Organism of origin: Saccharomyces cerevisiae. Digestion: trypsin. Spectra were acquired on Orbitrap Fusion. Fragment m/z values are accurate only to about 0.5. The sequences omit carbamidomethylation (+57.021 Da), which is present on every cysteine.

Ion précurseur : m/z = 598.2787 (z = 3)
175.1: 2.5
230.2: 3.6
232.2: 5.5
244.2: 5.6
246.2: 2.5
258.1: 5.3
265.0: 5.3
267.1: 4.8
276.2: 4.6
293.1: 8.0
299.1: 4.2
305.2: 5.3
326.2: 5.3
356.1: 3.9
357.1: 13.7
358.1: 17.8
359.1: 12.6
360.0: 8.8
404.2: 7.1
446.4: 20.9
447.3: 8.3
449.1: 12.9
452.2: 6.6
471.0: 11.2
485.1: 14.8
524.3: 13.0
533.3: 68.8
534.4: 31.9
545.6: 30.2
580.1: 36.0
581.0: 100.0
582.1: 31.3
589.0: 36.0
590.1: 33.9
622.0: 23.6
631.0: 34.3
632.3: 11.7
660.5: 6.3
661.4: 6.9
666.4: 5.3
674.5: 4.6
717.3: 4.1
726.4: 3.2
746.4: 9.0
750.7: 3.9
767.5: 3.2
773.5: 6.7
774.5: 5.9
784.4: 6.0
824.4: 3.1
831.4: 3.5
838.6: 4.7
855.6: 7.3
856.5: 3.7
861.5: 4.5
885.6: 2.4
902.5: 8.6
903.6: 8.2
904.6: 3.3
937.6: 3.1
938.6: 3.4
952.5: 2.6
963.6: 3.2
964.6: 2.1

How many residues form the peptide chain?
It has 16 residues.

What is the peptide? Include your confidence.
SHYNNTNTDNVSGLTR (prob. 0.99)

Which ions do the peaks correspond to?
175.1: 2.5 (y1)
230.2: 3.6 (?)
232.2: 5.5 (?)
244.2: 5.6 (?)
246.2: 2.5 (?)
258.1: 5.3 (?)
265.0: 5.3 (?)
267.1: 4.8 (?)
276.2: 4.6 (y2)
293.1: 8.0 (?)
299.1: 4.2 (?)
305.2: 5.3 (?)
326.2: 5.3 (?)
356.1: 3.9 (?)
357.1: 13.7 (?)
358.1: 17.8 (?)
359.1: 12.6 (?)
360.0: 8.8 (?)
404.2: 7.1 (?)
446.4: 20.9 (y4)
447.3: 8.3 (y4 13C)
449.1: 12.9 (?)
452.2: 6.6 (?)
471.0: 11.2 (?)
485.1: 14.8 (b4-NH3)
524.3: 13.0 (b9^2)
533.3: 68.8 (y5)
534.4: 31.9 (y5 13C)
545.6: 30.2 (?)
580.1: 36.0 (?)
581.0: 100.0 (?)
582.1: 31.3 (?)
589.0: 36.0 (y11^2)
590.1: 33.9 (?)
622.0: 23.6 (b11-H2O^2)
631.0: 34.3 (b11^2)
632.3: 11.7 (y6)
660.5: 6.3 (?)
661.4: 6.9 (?)
666.4: 5.3 (?)
674.5: 4.6 (?)
717.3: 4.1 (b6)
726.4: 3.2 (?)
746.4: 9.0 (y7)
750.7: 3.9 (?)
767.5: 3.2 (?)
773.5: 6.7 (?)
774.5: 5.9 (?)
784.4: 6.0 (?)
824.4: 3.1 (?)
831.4: 3.5 (b7)
838.6: 4.7 (?)
855.6: 7.3 (?)
856.5: 3.7 (?)
861.5: 4.5 (y8)
885.6: 2.4 (?)
902.5: 8.6 (?)
903.6: 8.2 (?)
904.6: 3.3 (?)
937.6: 3.1 (?)
938.6: 3.4 (?)
952.5: 2.6 (?)
963.6: 3.2 (?)
964.6: 2.1 (?)